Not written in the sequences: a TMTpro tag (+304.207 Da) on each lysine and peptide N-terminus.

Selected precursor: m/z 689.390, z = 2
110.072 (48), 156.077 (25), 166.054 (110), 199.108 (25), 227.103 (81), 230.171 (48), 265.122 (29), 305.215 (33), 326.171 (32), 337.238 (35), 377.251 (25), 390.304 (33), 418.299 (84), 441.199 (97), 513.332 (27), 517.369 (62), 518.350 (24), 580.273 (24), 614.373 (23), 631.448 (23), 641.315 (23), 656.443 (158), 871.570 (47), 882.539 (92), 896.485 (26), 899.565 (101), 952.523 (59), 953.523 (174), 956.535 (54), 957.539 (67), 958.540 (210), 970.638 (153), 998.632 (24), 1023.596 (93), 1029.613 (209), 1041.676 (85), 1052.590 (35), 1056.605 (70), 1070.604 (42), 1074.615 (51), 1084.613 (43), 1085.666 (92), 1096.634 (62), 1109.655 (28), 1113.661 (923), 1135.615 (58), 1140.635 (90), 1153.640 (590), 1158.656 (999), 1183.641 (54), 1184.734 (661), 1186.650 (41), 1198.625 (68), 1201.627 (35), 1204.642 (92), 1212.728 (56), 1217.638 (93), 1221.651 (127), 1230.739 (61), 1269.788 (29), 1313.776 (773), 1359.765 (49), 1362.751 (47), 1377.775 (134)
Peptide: LVRPEVDVM(+15.99)
How sure: very strong, 99%
Molecular formula: C54[13C]7H105N13[15N]2O18S; Calculated monoisotopic mass: 1376.7658 Da; Matched intensity: 39%; Protein: Albumin (ALB, P02768); Species: Homo sapiens; Peptide ends: one end was not made by the enzyme
Fragment annotation: {"166.054": "y1", "265.122": "y2", "305.215": "tag ion", "326.171": "PEV internal", "377.251": "b4-NH3++", "390.304": "a1", "418.299": "b1", "441.199": "PEVD internal", "517.369": "b2", "641.315": "y6-CH4SO", "656.443": "b3-NH3", "871.570": "a5", "882.539": "b5-NH3", "896.485": "y8-CH4SO", "899.565": "b5", "970.638": "a6", "998.632": "b6", "1085.666": "a7", "1096.634": "b7-NH3", "1113.661": "b7", "1184.734": "a8", "1212.728": "b8", "1377.775": "p"}

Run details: The sample comes from Homo sapiens. The sample was digested using trypsin. Analysis was carried out on Q Exactive HF-X. The software merged each recognised isotope cluster into one peak at charge 1.